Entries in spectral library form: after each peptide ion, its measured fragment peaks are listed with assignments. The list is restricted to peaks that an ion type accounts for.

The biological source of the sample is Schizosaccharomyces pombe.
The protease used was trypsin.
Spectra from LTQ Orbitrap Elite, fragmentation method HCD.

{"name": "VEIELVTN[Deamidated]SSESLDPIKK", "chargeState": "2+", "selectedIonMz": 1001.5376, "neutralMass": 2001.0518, "mz_array": [229.12, 243.13, 275.21, 342.20, 356.22, 372.18, 443.25, 455.29, 471.24, 485.26, 485.35, 556.33, 566.32, 584.33, 600.37, 655.40, 683.40, 766.42, 784.45, 800.48, 830.93, 887.48, 899.47, 992.53, 1016.57, 1103.59, 1218.62, 1301.65, 1319.67, 1418.74, 1517.72, 1531.82, 1660.87], "intensity_array": [290, 109, 108, 216, 76, 73, 66, 65, 397, 108, 581, 105, 56, 545, 113, 58, 345, 152, 89, 71, 186, 347, 87, 223, 104, 297, 423, 55, 999, 528, 130, 187, 141], "label": ["b2", "EI internal", "y2", "b3", "IEL internal", "EIE internal", "a4", "IELV internal", "b4", "EIEL internal", "y4", "a5", "b5-H2O", "b5", "y5", "a6", "b6", "y14^2", "b7", "y7", "y15^2", "y16^2", "b8", "parent-H2O^2", "y9", "y10", "y11", "y12-H2O", "y12", "y13", "b14", "y14", "y15"]}
How sure: 99%

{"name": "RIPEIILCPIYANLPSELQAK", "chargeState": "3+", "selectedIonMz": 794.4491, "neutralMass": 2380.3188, "mz_array": [136.08, 183.15, 211.14, 218.15, 346.21, 349.15, 361.73, 374.21, 386.71, 418.27, 469.78, 518.30, 559.29, 574.85, 609.38, 656.38, 675.37, 691.90, 748.92, 749.42, 772.42, 805.46, 805.96, 835.54, 885.50, 938.55, 999.55, 1070.58, 1148.68, 1233.65, 1311.75, 1312.76, 1443.78, 1496.83, 1497.83], "intensity_array": [297, 72, 48, 40, 44, 96, 35, 46, 97, 75, 145, 145, 49, 96, 69, 140, 35, 121, 44, 54, 999, 142, 198, 133, 105, 340, 204, 126, 310, 107, 45, 46, 45, 42, 44], "label": ["immonium Y", "IP-CO internal", "IP internal", "y2", "y3", "YAN internal", "b6^2", "PIY internal", "y7^2", "b7^2", "b8^2", "b9^2", "PIYAN internal", "b10^2", "b5", "b11^2", "y6", "b12^2", "b13^2", "b13^2+i", "y7", "b14^2", "b14^2+i", "b7", "y8", "b8", "y9", "y10", "b10", "y11", "b11", "b11+i", "y13", "b13", "b13+i"]}
How sure: 99%